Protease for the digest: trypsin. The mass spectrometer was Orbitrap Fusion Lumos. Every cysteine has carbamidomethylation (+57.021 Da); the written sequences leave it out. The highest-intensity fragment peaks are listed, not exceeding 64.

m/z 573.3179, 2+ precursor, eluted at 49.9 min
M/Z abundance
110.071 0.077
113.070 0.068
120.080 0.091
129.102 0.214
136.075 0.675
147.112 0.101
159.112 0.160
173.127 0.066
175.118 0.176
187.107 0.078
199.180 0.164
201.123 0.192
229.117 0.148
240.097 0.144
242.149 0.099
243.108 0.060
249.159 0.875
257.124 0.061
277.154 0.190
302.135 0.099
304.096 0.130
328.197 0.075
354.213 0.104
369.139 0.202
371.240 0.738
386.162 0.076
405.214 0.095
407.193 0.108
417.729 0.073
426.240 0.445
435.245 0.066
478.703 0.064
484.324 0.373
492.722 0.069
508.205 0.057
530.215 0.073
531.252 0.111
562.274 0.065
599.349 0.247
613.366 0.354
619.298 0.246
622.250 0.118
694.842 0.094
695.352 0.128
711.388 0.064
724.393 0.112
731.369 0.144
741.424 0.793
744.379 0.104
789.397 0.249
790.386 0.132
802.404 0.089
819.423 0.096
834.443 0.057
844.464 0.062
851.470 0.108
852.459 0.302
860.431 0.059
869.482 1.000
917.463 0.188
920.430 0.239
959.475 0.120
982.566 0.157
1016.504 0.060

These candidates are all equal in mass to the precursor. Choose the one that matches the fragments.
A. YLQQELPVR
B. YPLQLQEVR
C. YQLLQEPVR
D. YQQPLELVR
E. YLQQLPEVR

Choice A, YLQQELPVR. How many b and y ions match? 10 for A, 2 for B, 5 for C, 2 for D and 8 for E.

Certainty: almost certain
Peaks accounted for:
- y_1, 175.118
- y_3, 371.240
- y_4, 484.324
- y_5, 613.366
- y_6, 741.424
- y_7, 869.482
- y_7^2+, 435.245
- y_8, 982.566
- b_2, 277.154
- b_3, 405.214
- y_3-17, 354.213
- y_6-17, 724.393
- y_7-18, 851.470
- y_7-17, 852.459
- y_7-18^2+, 426.240
- a_2, 249.159
- internal-LQ, 242.149
- internal-QQ, 257.124
- imm. Y, 136.075